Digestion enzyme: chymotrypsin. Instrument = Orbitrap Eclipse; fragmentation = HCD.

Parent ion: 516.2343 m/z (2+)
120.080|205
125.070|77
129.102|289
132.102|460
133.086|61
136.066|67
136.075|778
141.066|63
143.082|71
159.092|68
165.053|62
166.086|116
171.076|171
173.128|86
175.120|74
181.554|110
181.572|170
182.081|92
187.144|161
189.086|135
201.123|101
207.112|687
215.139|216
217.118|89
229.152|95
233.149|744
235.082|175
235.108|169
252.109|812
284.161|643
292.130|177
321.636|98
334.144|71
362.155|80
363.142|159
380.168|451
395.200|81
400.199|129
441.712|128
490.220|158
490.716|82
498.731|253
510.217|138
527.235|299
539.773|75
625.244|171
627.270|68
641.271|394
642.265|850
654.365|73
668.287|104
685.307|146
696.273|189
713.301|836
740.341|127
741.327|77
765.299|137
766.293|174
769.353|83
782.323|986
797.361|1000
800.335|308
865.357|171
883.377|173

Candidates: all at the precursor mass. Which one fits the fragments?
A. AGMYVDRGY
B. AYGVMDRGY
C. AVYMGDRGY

B: AYGVMDRGY. Matches among the b and y ions: 2 for A, 7 for B and 2 for C.

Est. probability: 0.99
What each peak is:
m/z 797.361: y7
m/z 136.075: imm Y
m/z 207.112: a2
m/z 641.271: y5
m/z 292.130: b3
m/z 235.108: b2
m/z 740.341: y6
m/z 182.081: y1
m/z 395.200: y3